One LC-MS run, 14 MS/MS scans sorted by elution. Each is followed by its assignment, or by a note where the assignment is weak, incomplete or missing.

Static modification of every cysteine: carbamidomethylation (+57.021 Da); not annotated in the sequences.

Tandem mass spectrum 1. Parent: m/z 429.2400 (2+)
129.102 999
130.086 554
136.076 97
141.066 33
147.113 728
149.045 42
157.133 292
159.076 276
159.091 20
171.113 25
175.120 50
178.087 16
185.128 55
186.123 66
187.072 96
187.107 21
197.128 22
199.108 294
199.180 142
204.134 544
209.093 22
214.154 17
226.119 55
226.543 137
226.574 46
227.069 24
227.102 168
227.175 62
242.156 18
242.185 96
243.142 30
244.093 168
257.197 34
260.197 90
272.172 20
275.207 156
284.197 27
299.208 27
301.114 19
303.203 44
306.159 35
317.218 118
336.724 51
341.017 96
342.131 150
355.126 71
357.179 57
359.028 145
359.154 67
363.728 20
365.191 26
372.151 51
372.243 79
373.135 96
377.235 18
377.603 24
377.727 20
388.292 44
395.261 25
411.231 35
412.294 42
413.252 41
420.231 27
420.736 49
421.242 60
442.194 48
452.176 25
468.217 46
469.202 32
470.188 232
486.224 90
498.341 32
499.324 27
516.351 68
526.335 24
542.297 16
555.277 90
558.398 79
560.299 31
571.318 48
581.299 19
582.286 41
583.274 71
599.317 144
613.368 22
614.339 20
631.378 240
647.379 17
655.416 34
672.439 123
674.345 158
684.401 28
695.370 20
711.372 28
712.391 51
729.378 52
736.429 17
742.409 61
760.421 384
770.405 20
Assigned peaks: no assignments
ID: no peptide assigned

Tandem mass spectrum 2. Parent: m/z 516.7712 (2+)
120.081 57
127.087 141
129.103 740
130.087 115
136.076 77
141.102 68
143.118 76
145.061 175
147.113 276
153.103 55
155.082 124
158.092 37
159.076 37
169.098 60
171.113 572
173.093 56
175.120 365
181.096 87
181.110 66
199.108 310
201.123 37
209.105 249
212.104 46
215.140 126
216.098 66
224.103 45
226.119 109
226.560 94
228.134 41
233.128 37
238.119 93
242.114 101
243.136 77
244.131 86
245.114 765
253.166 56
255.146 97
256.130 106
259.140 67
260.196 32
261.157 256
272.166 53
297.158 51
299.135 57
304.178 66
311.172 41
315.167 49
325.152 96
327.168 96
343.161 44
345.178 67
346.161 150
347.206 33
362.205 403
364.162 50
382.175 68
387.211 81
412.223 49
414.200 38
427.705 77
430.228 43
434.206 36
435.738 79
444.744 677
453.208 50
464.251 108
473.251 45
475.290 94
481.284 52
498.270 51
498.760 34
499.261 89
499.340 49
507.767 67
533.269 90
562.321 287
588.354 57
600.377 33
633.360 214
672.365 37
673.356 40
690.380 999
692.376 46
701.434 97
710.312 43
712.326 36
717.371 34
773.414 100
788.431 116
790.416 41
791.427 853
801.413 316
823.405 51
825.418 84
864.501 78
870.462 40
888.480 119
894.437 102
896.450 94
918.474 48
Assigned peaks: no assignments
ID: no peptide assigned

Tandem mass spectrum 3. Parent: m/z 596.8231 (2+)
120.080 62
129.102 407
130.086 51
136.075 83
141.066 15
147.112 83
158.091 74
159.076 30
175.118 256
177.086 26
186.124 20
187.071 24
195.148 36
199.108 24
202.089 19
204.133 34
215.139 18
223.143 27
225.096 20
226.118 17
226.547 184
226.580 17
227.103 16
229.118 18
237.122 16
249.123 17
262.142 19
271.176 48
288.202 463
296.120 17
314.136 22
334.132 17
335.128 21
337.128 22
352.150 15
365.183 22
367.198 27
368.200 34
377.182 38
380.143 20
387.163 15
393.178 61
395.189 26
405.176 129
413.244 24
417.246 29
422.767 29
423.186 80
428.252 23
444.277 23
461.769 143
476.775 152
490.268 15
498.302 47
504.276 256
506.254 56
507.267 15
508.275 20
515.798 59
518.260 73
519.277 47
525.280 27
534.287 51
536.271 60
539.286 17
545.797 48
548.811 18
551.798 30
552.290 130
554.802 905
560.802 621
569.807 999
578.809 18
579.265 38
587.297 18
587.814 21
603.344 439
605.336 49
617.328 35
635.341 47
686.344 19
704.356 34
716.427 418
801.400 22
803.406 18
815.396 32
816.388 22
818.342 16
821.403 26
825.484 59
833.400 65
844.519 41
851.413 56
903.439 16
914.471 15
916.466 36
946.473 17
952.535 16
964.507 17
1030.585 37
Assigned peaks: no assignments
ID: not identified

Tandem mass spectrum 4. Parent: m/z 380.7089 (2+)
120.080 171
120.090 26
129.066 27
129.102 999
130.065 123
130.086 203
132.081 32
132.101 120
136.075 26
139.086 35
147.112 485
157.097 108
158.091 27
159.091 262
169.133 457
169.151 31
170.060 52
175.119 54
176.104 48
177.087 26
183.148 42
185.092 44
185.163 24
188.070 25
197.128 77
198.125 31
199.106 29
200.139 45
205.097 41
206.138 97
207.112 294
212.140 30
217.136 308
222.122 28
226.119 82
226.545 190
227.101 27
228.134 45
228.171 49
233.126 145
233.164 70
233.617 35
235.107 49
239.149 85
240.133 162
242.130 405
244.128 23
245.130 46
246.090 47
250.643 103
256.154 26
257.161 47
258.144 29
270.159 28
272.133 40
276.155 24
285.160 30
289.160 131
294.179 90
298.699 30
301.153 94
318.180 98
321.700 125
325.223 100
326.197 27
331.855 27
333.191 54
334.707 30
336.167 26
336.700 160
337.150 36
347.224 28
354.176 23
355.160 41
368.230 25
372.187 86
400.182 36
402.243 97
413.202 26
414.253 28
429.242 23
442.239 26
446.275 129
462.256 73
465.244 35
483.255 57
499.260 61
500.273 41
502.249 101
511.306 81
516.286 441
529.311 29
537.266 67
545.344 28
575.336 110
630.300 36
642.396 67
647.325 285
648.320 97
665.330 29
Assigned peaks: 175.119 [y1] | 289.160 [y3] | 402.243 [y4] | 516.286 [y5] | 647.325 [y6] | 245.130 [b2] | 158.091 [y1-17] | 272.133 [y3-17] | 499.260 [y5-17] | 630.300 [y6-17] | 217.136 [a2]
ID: IMNIGGR
Estimated probability: 90%
Modifications: none; Calculated mass: 759.4061 Da; Matched intensity: 16%
Apparently also in the isolation window: SPIDSIK, 2+, precursor 380.21. Ions: 147.112 [y1] | 185.092 [b2] | 347.224 [y3] | 413.202 [b4] | 462.256 [y4] | 575.336 [y5]

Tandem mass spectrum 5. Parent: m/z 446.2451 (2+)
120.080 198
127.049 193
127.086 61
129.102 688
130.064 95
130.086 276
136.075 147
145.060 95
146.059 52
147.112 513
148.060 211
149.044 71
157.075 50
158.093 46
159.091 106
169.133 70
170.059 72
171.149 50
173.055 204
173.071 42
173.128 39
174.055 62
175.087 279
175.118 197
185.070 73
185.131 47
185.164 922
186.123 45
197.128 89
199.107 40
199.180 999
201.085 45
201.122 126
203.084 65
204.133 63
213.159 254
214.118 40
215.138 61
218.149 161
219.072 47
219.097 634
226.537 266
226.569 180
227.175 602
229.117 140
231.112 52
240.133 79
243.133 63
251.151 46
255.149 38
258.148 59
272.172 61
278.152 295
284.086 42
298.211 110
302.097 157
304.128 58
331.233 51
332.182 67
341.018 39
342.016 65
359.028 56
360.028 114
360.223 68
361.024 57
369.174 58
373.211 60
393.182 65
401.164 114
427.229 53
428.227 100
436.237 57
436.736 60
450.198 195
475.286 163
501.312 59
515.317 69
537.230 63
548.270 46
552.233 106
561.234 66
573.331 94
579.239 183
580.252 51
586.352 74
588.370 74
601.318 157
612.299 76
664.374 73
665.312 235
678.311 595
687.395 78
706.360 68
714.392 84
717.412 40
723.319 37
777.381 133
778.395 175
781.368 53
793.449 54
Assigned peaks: 147.112 [y1] | 552.233 [y4] | 665.312 [y5] | 778.395 [y6] | 227.175 [b2] | 129.102 [y1-18] | 130.086 [y1-17] | 258.148 [y2-18] | 601.318 [y5-64] | 199.180 [a2]
ID: ILIEM[Oxidation]EK
Estimated probability: 55%
Also possible: something else 45%

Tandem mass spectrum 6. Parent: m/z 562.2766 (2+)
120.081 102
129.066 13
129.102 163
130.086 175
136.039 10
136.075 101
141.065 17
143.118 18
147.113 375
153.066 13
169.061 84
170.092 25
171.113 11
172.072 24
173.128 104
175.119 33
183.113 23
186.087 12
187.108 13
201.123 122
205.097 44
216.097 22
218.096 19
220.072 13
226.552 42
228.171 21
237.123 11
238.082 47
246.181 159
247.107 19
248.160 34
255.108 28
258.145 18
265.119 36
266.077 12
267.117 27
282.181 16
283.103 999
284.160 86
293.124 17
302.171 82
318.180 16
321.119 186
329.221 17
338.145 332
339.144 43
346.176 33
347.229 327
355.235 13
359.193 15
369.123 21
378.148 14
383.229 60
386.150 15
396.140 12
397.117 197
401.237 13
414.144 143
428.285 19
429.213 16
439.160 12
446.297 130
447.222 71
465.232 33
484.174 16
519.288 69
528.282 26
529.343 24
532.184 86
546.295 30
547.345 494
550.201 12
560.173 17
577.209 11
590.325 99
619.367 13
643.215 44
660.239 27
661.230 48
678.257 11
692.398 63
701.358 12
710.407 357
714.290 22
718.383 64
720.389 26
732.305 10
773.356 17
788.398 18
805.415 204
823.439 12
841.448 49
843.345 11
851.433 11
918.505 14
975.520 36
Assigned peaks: no assignments
ID: unknown

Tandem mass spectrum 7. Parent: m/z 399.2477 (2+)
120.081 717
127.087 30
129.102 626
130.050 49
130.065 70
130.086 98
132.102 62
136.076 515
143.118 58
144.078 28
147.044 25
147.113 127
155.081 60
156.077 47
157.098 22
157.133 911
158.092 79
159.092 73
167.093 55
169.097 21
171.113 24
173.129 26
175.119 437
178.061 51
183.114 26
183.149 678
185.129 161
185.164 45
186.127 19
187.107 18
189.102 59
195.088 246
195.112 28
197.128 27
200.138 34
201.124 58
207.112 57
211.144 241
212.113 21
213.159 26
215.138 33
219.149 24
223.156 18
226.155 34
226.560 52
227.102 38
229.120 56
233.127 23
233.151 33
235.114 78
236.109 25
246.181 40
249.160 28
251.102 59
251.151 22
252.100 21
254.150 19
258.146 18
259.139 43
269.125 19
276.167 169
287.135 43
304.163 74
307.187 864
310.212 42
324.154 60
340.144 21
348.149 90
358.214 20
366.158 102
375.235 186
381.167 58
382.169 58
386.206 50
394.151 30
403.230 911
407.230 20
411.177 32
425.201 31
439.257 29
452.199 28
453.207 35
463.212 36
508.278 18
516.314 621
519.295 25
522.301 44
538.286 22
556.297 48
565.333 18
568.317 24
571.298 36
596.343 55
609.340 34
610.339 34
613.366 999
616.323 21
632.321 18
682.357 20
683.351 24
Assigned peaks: 175.119 [y1] | 304.163 [y2] | 403.230 [y3] | 516.314 [y4] | 613.366 [y5] | 307.187 [y5^2] | 185.129 [b2] | 158.092 [y1-17] | 287.135 [y2-17] | 386.206 [y3-17] | 596.343 [y5-17] | 157.133 [a2] | 183.149 [IP-28 internal] | 185.164 [IV-28 internal] | 201.124 [VE-28 internal] | 211.144 [IP internal] | 213.159 [IV internal] | 229.120 [VE internal] | 310.212 [PIV internal] | 439.257 [PIVE internal]
ID: AIPIVER
Estimated probability: 85%
Also possible: something else 15%
Modifications: none; Calculated mass: 796.4807 Da; Matched intensity: 55%

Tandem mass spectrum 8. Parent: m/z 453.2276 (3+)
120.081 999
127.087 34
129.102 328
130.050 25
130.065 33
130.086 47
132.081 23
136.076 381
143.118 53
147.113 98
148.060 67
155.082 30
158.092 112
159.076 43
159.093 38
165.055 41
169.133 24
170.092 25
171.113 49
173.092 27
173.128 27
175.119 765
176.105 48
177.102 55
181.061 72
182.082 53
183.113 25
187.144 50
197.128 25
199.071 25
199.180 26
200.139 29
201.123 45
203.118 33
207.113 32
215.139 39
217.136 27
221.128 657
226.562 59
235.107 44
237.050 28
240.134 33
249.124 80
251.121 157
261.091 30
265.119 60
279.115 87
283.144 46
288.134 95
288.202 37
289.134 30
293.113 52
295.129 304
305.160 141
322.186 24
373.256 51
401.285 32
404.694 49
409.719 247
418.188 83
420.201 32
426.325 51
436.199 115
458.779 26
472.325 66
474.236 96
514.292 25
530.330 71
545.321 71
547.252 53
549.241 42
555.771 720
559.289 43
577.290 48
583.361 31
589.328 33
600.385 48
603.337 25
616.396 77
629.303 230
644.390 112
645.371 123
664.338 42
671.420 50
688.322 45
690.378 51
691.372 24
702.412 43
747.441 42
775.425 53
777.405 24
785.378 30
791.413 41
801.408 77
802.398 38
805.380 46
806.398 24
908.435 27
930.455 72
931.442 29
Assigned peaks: no assignments
ID: unidentified

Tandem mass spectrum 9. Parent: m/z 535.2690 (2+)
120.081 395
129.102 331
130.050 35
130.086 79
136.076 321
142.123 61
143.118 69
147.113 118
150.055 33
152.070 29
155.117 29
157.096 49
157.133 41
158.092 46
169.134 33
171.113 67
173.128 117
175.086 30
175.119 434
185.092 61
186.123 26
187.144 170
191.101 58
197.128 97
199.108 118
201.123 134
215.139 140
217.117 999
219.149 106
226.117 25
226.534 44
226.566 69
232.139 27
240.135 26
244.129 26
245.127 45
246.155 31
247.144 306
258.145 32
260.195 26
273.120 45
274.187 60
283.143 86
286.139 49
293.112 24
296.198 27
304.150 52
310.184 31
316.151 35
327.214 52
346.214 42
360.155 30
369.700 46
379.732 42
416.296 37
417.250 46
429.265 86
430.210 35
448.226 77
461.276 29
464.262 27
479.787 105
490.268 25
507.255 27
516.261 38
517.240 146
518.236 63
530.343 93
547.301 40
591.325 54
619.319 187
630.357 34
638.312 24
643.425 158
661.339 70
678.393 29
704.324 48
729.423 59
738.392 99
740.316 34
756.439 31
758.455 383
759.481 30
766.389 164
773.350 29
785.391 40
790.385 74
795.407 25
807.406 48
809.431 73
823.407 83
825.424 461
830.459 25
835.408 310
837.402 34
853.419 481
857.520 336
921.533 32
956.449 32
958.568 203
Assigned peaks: no assignments
ID: unidentified

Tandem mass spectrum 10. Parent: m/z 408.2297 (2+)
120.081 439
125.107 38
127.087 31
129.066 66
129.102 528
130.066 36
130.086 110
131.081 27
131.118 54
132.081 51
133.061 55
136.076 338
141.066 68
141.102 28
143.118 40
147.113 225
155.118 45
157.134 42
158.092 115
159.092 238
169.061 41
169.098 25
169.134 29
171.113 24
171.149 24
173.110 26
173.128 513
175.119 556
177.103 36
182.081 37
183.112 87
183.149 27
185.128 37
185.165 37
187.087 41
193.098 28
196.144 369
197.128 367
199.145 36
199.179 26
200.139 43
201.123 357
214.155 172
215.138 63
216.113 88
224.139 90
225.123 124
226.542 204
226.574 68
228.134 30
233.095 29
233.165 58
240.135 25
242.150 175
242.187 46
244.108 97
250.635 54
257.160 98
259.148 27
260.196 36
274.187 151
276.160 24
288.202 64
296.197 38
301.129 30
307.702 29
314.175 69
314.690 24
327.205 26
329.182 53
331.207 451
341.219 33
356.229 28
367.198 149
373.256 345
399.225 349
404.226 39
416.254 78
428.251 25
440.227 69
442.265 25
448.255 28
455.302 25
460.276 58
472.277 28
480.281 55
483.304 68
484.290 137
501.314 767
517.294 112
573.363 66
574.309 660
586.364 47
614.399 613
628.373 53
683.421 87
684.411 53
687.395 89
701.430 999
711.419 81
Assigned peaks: no assignments
ID: no reliable match

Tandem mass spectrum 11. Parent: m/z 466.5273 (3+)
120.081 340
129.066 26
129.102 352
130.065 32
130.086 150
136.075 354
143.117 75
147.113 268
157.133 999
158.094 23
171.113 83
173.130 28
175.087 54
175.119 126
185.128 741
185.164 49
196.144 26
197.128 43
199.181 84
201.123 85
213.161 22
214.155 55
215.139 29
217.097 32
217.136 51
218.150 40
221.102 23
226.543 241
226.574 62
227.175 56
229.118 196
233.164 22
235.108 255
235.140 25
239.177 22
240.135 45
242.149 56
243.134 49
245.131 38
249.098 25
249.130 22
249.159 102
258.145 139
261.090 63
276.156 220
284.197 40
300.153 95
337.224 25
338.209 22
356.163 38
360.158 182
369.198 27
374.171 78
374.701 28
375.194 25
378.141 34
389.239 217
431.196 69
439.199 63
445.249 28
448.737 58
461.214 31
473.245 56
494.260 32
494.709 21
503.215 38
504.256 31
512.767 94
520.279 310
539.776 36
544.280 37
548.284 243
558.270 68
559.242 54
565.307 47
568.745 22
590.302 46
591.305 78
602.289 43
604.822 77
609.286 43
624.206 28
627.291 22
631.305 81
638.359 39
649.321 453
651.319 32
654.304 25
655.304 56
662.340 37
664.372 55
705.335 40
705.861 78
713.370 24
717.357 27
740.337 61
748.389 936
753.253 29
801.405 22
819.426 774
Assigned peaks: 147.113 [y1] | 218.150 [y2] | 494.260 [y4] | 609.286 [y5] | 439.199 [y7^2] | 129.102 [y1-18] | 130.086 [y1-17] | 201.123 [y2-17] | 494.709 [y8-18^2] | 235.108 [a2] | 120.081 [Imm-F]
ID: DFEEHMDEFAK
Estimated probability: 90%
Modifications: none; Calculated mass: 1396.5605 Da; Matched intensity: 15%
Apparently also in the isolation window: LAVEMLEK, 2+, precursor 466.76. Ions: 185.128 [b2] | 276.156 [y2] | 284.197 [b3] | 389.239 [y3] | 520.279 [y4] | 544.280 [b5] | 649.321 [y5] | 748.389 [y6] | 819.426 [y7]

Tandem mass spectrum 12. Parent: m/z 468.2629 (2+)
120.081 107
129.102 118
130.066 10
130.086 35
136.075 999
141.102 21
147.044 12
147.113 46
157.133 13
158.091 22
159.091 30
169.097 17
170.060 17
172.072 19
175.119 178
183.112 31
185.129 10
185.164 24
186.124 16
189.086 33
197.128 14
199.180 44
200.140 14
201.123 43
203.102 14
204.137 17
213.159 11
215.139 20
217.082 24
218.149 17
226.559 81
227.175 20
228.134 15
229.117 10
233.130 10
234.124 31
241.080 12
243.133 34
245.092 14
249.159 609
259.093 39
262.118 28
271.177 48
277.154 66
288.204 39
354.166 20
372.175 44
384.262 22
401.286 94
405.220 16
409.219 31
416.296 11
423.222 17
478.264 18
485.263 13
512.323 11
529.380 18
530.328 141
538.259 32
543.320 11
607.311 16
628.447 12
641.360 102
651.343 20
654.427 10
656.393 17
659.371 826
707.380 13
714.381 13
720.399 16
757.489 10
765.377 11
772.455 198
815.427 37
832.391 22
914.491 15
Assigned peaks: 175.119 [y1] | 288.204 [y2] | 401.286 [y3] | 530.328 [y4] | 659.371 [y5] | 772.455 [y6] | 277.154 [b2] | 158.091 [y1-17] | 271.177 [y2-17] | 384.262 [y3-17] | 512.323 [y4-18] | 641.360 [y5-18] | 249.159 [a2] | 199.180 [LL-28 internal] | 215.139 [IE-28 internal] | 227.175 [LL internal] | 241.080 [EE-18 internal] | 243.133 [IE internal] | 259.093 [EE internal] | 354.166 [IEE-18 internal] | 372.175 [IEE internal] | 485.263 [IEEL internal] | 136.075 [Imm-Y]
ID: YIEELLR
Estimated probability: 95%
Modifications: none; Calculated mass: 934.5124 Da; Matched intensity: 74%
Apparently also in the isolation window: WLNTEEVILKR, 3+, precursor 467.60. Ions: 416.296 [y3] | 529.380 [y4] | 628.447 [y5] | 757.489 [y6]

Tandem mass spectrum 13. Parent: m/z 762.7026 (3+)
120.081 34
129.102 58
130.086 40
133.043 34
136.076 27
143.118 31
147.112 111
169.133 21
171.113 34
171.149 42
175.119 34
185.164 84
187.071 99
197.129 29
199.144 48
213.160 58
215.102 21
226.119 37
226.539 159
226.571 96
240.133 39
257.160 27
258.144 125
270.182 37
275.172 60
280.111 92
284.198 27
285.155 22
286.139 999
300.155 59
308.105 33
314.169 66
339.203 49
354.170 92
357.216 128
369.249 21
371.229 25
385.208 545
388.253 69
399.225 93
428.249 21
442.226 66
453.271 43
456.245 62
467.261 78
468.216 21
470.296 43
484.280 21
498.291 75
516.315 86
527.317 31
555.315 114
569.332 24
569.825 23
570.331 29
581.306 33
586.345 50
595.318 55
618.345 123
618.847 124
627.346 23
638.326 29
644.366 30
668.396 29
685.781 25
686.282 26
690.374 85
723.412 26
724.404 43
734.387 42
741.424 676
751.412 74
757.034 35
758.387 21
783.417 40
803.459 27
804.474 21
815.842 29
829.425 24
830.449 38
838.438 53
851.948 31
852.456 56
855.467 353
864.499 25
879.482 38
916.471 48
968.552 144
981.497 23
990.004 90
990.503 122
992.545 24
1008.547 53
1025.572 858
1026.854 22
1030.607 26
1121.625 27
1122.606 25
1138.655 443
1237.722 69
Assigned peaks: 175.119 [y1] | 516.315 [y4] | 690.374 [y6] | 803.459 [y7] | 783.417 [y14^2] | 851.948 [y15^2] | 916.471 [y16^2] | 990.004 [y17^2] | 308.105 [b2] | 685.781 [b11^2] | 257.160 [y2-17] | 981.497 [y17-17^2] | 133.043 [a1] | 280.111 [a2] | 757.034 [precursor-17^3] | 120.081 [Imm-F] | 136.076 [Imm-Y] | 686.282 [b11^2 isotope] | 852.456 [y15^2 isotope] | 990.503 [y17^2 isotope]
ID: CFFEHTRYDGGIISSEIVR
Estimated probability: 90%
Modifications: only the fixed ones; Calculated mass: 2285.0899 Da; Matched intensity: 11%
Apparently also in the isolation window: ADVVIGLNPQQLQK, 2+, precursor 761.93. Ions: 147.112 [y1] | 187.071 [b2] | 275.172 [y2] | 286.139 [b3] | 385.208 [b4] | 388.253 [y3] | 498.291 [b5] | 555.315 [b6] | 668.396 [b7] | 741.424 [y6] | 855.467 [y7] | 968.552 [y8] | 1025.572 [y9] | 1138.655 [y10] | 1237.722 [y11]

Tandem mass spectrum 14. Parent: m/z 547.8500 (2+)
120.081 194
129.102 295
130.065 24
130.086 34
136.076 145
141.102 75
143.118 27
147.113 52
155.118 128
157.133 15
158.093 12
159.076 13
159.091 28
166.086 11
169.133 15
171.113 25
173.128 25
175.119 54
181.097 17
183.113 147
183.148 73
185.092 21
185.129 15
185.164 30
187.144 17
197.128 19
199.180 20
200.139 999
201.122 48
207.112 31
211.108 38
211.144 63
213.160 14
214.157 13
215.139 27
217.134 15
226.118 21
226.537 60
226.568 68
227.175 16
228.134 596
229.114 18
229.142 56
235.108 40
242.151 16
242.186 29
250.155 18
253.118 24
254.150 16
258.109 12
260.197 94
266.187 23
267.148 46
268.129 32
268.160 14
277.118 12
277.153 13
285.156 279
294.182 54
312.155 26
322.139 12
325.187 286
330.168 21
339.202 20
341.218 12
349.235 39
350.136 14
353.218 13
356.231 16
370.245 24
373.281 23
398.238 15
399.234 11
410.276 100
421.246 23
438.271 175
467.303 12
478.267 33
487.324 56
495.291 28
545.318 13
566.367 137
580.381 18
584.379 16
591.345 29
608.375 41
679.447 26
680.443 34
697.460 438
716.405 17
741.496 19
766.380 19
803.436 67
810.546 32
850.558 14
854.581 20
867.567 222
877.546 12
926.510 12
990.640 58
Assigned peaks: 147.113 [y1] | 584.379 [y5] | 697.460 [y6] | 349.235 [y6^2] | 810.546 [y7] | 285.156 [b2] | 398.238 [b3] | 129.102 [y1-18] | 130.086 [y1-17] | 356.231 [y3-18] | 680.443 [y6-17] | 267.148 [b2-18] | 268.129 [b2-17] | 143.118 [a1] | 370.245 [a3]
ID: K[Acetyl]NILIPINK
Estimated probability: 35%
Also possible: something else 65%

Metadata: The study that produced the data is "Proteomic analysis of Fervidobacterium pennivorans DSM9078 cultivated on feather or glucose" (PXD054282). Organism(s): Fervidobacterium pennivorans DSM 9078. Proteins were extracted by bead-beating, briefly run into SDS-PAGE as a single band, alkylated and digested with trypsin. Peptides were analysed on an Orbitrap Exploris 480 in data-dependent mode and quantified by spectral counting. Experimental condition: strain: DSM 9078; genome: CP003260. Protein cleavage by trypsin. Instrument = Orbitrap Exploris 480.